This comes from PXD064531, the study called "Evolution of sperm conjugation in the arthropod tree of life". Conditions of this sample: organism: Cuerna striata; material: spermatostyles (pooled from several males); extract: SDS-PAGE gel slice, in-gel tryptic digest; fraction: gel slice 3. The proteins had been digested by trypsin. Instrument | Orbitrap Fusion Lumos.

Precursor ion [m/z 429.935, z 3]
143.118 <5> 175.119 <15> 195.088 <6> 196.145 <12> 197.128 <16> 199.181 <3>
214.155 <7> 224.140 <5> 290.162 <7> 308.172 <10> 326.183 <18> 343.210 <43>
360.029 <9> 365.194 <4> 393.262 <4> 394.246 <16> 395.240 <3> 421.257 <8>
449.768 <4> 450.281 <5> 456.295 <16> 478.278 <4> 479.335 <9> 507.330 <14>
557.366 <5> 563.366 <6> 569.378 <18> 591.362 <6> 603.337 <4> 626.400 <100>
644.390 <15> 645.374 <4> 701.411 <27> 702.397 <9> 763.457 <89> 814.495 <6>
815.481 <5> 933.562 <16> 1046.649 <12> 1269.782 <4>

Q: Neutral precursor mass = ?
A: The m/z less the proton mass (1.00728), all multiplied by 3, is 1286.783 Da.

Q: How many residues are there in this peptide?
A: Residue count: 12.

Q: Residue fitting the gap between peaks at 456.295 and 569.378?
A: A difference of 113.083 is observed; it matches leucine or isoleucine (L/I), residue mass 113.084.

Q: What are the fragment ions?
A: 175.119 y1+ | 195.088 internal-HG | 214.155 a2+ | 224.140 b2-H2O+ | 308.172 internal-GIH | 326.183 y3-NH3+ | 343.210 y3+ | 365.194 internal-GIHG | 394.246 b4-H2O+ | 421.257 internal-LGIH | 456.295 y4+ | 507.330 b5-H2O+ | 569.378 y5+ | 626.400 y6+ | 644.390 b6-H2O+ | 645.374 b6-NH3+ | 701.411 b7-H2O+ | 702.397 b7-NH3+ | 763.457 y7+ | 814.495 b8-H2O+ | 815.481 b8-NH3+ | 933.562 y9+ | 1046.649 y10+

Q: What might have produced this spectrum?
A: QLLGIHGLIPAR
Est. probability: 0.99

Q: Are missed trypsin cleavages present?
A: None present.

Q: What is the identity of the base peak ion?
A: m/z 626.400: y6+, the last 6 residues (GLIPAR), charge 1+.

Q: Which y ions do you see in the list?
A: y1, y3, y4, y5, y6, y7, y9 and y10.